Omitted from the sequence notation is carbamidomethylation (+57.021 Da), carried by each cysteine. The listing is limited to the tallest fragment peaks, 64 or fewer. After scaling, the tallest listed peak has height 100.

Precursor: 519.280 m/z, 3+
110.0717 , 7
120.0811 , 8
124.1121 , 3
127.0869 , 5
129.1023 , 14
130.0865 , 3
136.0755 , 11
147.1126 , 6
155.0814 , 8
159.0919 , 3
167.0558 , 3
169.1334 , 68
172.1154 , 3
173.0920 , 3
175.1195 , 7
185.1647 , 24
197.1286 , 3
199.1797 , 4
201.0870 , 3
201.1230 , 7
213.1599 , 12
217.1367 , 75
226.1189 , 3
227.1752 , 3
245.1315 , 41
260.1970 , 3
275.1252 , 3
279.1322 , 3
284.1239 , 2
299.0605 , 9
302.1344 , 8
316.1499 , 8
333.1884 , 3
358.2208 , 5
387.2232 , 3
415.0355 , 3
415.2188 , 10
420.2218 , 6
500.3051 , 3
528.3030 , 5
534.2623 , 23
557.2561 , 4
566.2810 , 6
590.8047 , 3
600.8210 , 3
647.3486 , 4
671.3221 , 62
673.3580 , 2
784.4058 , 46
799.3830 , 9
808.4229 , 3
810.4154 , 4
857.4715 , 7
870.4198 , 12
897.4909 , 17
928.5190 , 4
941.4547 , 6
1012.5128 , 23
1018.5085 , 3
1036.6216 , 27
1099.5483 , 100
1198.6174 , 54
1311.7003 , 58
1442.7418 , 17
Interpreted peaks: 175.12: y1 | 333.19: y3 | 420.22: y4 | 534.26: y5 | 671.32: y6 | 784.41: y7 | 897.49: y8 | 1012.51: y9 | 1099.55: y10 | 1198.62: y11 | 1311.70: y12 | 1442.74: y13 | 245.13: b2 | 590.80: y11-H2O++ | 647.35: y12-H2O++ | 217.14: a2 | 185.16: LV-CO internal | 199.18: IL-CO internal | 213.16: LV internal | 227.18: IL internal | 284.12: VSD-H2O internal | 302.13: VSD internal | 316.15: SDI internal | 415.22: LVSD internal | 110.07: Imm-H
Matches:
* LMLVSDILHNSSAR, likely, 70%
* LMLVSDIIHNSSAR, unlikely, 30%
These differ only by I and L, which have the same mass.
Observed mass: 1554.818 Da

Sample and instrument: Source species: Arabidopsis thaliana. Proteins were cut into peptides with trypsin. Instrument used: Q Exactive HF. Where isotope peaks gave a fragment's charge, it was converted to its singly charged m/z.